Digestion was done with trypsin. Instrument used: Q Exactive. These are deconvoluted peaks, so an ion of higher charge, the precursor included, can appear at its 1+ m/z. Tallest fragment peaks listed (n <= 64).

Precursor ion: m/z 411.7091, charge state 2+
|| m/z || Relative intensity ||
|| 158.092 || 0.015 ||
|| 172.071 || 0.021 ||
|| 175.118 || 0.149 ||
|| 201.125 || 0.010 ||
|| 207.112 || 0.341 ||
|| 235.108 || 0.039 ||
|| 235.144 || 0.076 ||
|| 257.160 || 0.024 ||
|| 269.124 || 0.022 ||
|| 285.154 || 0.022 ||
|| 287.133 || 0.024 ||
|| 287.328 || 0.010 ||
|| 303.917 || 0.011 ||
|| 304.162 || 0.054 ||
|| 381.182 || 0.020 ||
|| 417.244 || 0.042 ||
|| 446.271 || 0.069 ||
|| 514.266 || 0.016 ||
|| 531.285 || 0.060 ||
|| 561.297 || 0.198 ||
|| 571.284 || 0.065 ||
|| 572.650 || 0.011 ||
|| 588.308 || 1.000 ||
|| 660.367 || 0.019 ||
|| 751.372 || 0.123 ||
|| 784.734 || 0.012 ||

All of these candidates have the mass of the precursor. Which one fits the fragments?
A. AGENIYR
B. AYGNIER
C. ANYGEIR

Answer: B

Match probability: 99%
Annotated peaks: 175.118 is y1, 304.162 is y2, 417.244 is y3, 531.285 is y4, 588.308 is y5, 751.372 is y6, 235.108 is b2, 158.092 is y1-NH3, 287.133 is y2-NH3, 514.266 is y4-NH3, 571.284 is y5-NH3, 207.112 is a2, 172.071 is GN internal, 285.154 is GNI internal